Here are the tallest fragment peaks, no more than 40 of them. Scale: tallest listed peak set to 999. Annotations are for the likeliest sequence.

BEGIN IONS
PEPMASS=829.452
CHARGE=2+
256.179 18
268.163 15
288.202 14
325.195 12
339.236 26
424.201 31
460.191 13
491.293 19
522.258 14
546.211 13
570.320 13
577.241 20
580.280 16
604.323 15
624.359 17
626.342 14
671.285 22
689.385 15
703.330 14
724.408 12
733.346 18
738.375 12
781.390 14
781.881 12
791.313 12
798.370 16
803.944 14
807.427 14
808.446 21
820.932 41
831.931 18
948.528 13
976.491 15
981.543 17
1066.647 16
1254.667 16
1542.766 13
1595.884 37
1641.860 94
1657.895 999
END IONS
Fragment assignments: 976.491 is y_8+, 256.179 is b_2+, 981.543 is b_8+, 491.293 is b_8++, 1254.667 is b_10+, 820.932 is prec-NH3++
What it could be: {"RVNQAIWLLC[+57.0215]TGAR": "probable"}
Bond coverage: 4 of 13
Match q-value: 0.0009

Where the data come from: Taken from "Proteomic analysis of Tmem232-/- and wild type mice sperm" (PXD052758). Sample species: Mus musculus. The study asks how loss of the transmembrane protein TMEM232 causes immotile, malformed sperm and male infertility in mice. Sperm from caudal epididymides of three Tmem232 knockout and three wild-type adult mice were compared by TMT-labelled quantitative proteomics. The sample: material: sperm from caudal epididymis; time: 8 weeks old; multiplexed genotypes: Tmem232 knockout and wild type. Proteolytic enzyme: trypsin. Run on timsTOF Pro. Peaks come from MaxQuant's processed lists, in which most multiply charged fragments are given as 1+.